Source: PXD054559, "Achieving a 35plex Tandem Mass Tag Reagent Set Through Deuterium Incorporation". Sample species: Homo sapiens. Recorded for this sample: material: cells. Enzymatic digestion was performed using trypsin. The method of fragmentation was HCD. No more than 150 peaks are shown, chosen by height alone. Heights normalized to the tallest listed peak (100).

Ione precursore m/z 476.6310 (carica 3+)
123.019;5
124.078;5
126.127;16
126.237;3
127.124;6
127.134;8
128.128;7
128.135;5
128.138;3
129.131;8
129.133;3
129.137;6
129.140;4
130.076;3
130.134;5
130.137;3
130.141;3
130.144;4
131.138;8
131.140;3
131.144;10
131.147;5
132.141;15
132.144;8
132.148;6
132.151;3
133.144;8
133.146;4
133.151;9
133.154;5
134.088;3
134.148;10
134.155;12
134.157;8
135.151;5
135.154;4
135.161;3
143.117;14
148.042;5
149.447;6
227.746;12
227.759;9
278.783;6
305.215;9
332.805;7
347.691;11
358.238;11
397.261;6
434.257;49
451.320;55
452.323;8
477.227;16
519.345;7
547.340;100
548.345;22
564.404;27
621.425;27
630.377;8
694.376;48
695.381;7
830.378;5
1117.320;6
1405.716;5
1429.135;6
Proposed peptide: [TMTpro]-EIM[Oxidation]LGLK[TMTpro] (confident)
Modifications: a TMTpro tag on the N-terminus, oxidation on M3 and a TMTpro tag on K7
Elemental formula: C52[13C]14H116N10[15N]4O17S
Precursor mass error: -0.2 ppm
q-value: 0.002
Protein match: Glutamine--fructose-6-phosphate aminotransferase [isomerizing] 1 (GFPT1, Q06210)
Residues whose order the peaks leave open: none
Peak labels: reporter ion = 126.127; reporter ion = 127.124; reporter ion = 127.134; reporter ion = 128.128; reporter ion = 128.135; reporter ion = 128.138; reporter ion = 129.131; reporter ion = 129.133; reporter ion = 129.137; reporter ion = 129.140; reporter ion = 130.134; reporter ion = 130.137; reporter ion = 130.141; reporter ion = 130.144; reporter ion = 131.138; reporter ion = 131.140; reporter ion = 131.144; reporter ion = 131.147; reporter ion = 132.141; reporter ion = 132.144; reporter ion = 132.148; reporter ion = 132.151; reporter ion = 133.144; reporter ion = 133.146; reporter ion = 133.151; reporter ion = 133.154; reporter ion = 134.148; reporter ion = 134.155; reporter ion = 134.157; reporter ion = 135.151; reporter ion = 135.154; reporter ion = 135.161; intact tag = 305.215; b1 = 434.257; y1 = 451.320; y1 isotope = 452.323; a2 = 519.345; b2 = 547.340; b2 isotope = 548.345; y2 = 564.404; y3 = 621.425; b3-CH4SO = 630.377; b3 = 694.376; b3 isotope = 695.381